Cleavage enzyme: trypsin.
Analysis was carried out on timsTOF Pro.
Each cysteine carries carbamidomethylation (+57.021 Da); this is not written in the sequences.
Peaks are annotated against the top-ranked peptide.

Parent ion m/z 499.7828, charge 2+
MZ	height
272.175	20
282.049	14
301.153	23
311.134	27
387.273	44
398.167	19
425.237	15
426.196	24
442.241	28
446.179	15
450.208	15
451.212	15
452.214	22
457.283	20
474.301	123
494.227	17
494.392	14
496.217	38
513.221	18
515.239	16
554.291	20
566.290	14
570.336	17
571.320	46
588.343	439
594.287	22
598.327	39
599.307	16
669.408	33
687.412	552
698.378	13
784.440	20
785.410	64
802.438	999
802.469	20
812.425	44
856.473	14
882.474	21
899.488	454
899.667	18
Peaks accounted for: 387.273 = y3 +VLR, 474.301 = y4 +S, 588.343 = y5 +N, 687.412 = y6 +V, 802.438 = y7 +D, 899.488 = y8 +P, 570.336 = y5-H2O, 571.320 = y5-NH3, 785.410 = y7-NH3, 594.287 = b6-H2O, 426.196 = int. PDVN
Likeliest peptide: VPDVNSVLR
Confidence in the match: 99%
Mass error: -4.6 ppm
Backbone bonds with an ion: 6 of 8
Measured neutral mass: 997.551 Da
Residues whose order the peaks leave open: V7-R9